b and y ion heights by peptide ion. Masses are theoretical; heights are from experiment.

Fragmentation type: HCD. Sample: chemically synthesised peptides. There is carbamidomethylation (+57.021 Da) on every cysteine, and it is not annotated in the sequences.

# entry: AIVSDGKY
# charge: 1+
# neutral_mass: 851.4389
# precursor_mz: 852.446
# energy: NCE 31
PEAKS
185.128[76] "b2"; 284.197[44] "b3"; 310.176[43] "y2"
367.198[84] "y3"; 371.229[13] "b4"; 482.225[51] "y4"
486.256[11] "b5"; 543.277[12] "b6"; 569.257[100] "y5"
668.325[67] "y6"; 671.372[16] "b7"

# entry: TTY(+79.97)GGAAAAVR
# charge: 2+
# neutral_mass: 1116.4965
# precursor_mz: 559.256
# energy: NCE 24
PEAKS
203.103[52] "b2"; 274.187[7] "y2"; 345.224[14] "y3"
416.262[16] "y4"; 446.132[14] "b3"; 458.208[8] "y9^2"
487.299[21] "y5"; 503.154[8] "b4"; 508.732[54] "y10^2"
558.336[11] "y6"; 560.175[2] "b5"; 615.357[17] "y7"
631.212[4] "b6"; 672.379[50] "y8"; 702.249[3] "b7"
773.287[2] "b8"; 844.324[2] "b9"; 915.408[100] "y9"
943.392[2] "b10"; 1016.456[3] "y10"

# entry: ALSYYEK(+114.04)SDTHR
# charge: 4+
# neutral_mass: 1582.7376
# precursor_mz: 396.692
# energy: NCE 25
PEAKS
156.593[2] "y2^2"; 175.119[7] "y1"; 185.128[16] "b2"
207.116[9] "y3^2"; 272.160[3] "b3"; 308.146[3] "y5^2"
312.178[5] "y2"; 383.848[6] "y8^3"; 413.226[9] "y3"
429.215[22] "y6^2"; 438.202[7] "y9^3"; 467.213[6] "y10^3"
485.237[10] "b7^2"; 493.736[18] "y7^2"; 504.907[1] "y11^3"
528.253[7] "y4"; 528.753[1] "b8^2"; 575.268[100] "y8^2"
615.284[20] "y5"; 656.799[13] "y9^2"; 700.315[9] "y10^2"
705.320[2] "b11^2"; 857.422[7] "y6"; 986.465[2] "y7"

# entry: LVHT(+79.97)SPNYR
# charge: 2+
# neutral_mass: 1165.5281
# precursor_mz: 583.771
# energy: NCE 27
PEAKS
175.119[2] "y1"; 213.160[4] "b2"; 350.219[14] "b3"
477.695[100] "y7^2"; 527.229[12] "y8^2"; 531.233[1] "b4"
549.278[10] "y4"; 618.265[3] "b5"; 636.310[11] "y5"
817.324[5] "y6"; 954.383[5] "y7"

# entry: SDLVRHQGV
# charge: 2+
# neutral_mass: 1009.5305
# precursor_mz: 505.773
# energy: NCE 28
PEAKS
118.086[9] "y1"; 175.108[6] "y2"; 203.066[25] "b2"
303.166[18] "y3"; 316.150[35] "b3"; 348.201[11] "y6^2"
354.693[8] "b6^2"; 404.743[100] "y7^2"; 415.219[4] "b4"
418.722[90] "b7^2"; 440.225[15] "y4"; 447.233[67] "b8^2"
462.257[25] "y8^2"; 571.320[31] "b5"; 596.326[60] "y5"
695.395[51] "y6"; 708.379[96] "b6"; 808.479[28] "y7"
836.437[5] "b7"; 893.459[3] "b8"; 923.506[5] "y8"

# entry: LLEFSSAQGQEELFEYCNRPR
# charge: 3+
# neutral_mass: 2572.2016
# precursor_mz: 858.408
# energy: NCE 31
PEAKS
175.119[5] "y1"; 227.175[86] "b2"; 272.172[15] "y2"
356.218[29] "b3"; 428.273[2] "y3"; 433.208[2] "y6^2"
497.730[2] "y7^2"; 542.316[2] "y4"; 571.264[4] "y8^2"
590.318[1] "b5"; 627.806[6] "y9^2"; 692.327[11] "y10^2"
702.346[2] "y5"; 756.849[6] "y11^2"; 820.878[6] "y12^2"
849.389[53] "y13^2"; 865.410[8] "y6"; 913.418[27] "y14^2"
948.937[35] "y15^2"; 992.453[60] "y16^2"; 994.452[2] "y7"
1035.969[100] "y17^2"; 1109.503[76] "y18^2"; 1141.521[2] "y8"
1174.024[77] "y19^2"; 1230.566[8] "y20^2"; 1254.605[2] "y9"
1383.647[1] "y10"

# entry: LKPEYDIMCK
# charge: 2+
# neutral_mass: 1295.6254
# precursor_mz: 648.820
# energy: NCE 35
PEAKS
147.113[24] "y1"; 242.186[16] "b2"; 307.143[36] "y2"
438.184[29] "y3"; 528.230[37] "y8^2"; 551.268[24] "y4"
592.278[9] "y9^2"; 666.295[14] "y5"; 829.358[36] "y6"
958.401[22] "y7"; 1055.454[100] "y8"

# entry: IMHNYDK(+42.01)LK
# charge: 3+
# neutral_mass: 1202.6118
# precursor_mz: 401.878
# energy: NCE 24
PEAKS
147.113[12] "y1"; 248.620[1] "b4^2"; 260.197[6] "y2"
354.700[2] "y5^2"; 382.191[4] "b3"; 387.666[2] "b6^2"
430.302[16] "y3"; 480.251[36] "y7^2"; 496.234[3] "b4"
529.260[1] "b8^2"; 545.329[16] "y4"; 545.771[100] "y8^2"
708.393[8] "y5"; 774.324[1] "b6"; 822.436[27] "y6"
944.429[3] "b7"; 959.495[3] "y7"

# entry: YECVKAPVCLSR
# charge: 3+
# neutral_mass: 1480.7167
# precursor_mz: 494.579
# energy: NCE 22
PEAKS
262.151[1] "y2"; 268.136[3] "y4^2"; 293.113[23] "b2"
366.197[6] "y6^2"; 375.235[4] "y3"; 401.716[2] "y7^2"
424.702[4] "b7^2"; 453.144[5] "b3"; 465.763[9] "y8^2"
474.236[3] "b8^2"; 515.297[12] "y9^2"; 535.266[12] "y4"
554.252[1] "b9^2"; 595.313[100] "y10^2"; 634.334[2] "y5"
659.834[21] "y11^2"; 731.387[5] "y6"; 751.344[3] "b6"
802.424[4] "y7"; 930.519[1] "y8"; 947.466[1] "b8"

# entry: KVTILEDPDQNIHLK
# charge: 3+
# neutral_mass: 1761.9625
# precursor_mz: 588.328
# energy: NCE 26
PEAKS
147.113[10] "y1"; 228.171[6] "b2"; 260.197[9] "y2"
329.218[3] "b3"; 376.724[6] "y6^2"; 397.256[12] "y3"
434.238[1] "y7^2"; 442.302[12] "b4"; 482.764[100] "y8^2"
506.271[1] "b9^2"; 510.340[6] "y4"; 540.278[16] "y9^2"
555.386[16] "b5"; 570.301[2] "b10^2"; 604.799[7] "y10^2"
624.383[15] "y5"; 627.322[2] "b11^2"; 661.341[11] "y11^2"
684.429[10] "b6"; 717.883[4] "y12^2"; 752.394[4] "b13^2"
752.441[10] "y6"; 768.407[20] "y13^2"; 799.456[51] "b7"
808.936[4] "b14^2"; 817.941[10] "y14^2"; 867.468[8] "y7"
964.521[19] "y8"; 1011.536[7] "b9"; 1079.548[7] "y9"
1208.591[3] "y10"; 1253.637[1] "b11"; 1321.675[2] "y11"
1366.721[1] "b12"

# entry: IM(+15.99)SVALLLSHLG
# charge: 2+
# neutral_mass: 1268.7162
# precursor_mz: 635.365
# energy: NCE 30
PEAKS
189.123[6] "y2"; 261.127[83] "b2"; 326.182[32] "y3"
348.159[31] "b3"; 413.214[36] "y4"; 447.227[8] "b4"
518.264[9] "b5"; 526.298[34] "y5"; 541.307[10] "b10^2"
578.823[9] "y11^2"; 597.849[2] "b11^2"; 631.348[8] "b6"
639.382[34] "y6"; 744.432[6] "b7"; 752.466[28] "y7"
823.504[67] "y8"; 922.572[17] "y9"; 944.549[3] "b9"
1009.604[100] "y10"; 1156.639[9] "y11"

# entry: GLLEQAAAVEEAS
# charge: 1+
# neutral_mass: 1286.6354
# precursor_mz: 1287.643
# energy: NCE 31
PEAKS
171.113[11] "b2"; 177.087[4] "y2"; 284.197[25] "b3"
413.239[34] "b4"; 435.172[7] "y4"; 541.298[32] "b5"
612.335[67] "b6"; 683.372[87] "b7"; 754.409[100] "b8"
853.478[54] "b9"; 982.520[16] "b10"; 1111.563[14] "b11"
1182.600[5] "b12"

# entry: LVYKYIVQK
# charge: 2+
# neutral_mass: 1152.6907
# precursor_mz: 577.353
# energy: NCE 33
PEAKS
147.113[35] "y1"; 213.160[62] "b2"; 275.171[28] "y2"
374.240[35] "y3"; 376.223[14] "b3"; 389.745[10] "y6^2"
471.276[41] "y7^2"; 487.324[22] "y4"; 504.318[22] "b4"
520.811[21] "y8^2"; 650.387[88] "y5"; 667.381[46] "b5"
778.482[55] "y6"; 780.465[24] "b6"; 879.534[13] "b7"
941.545[100] "y7"; 1040.614[8] "y8"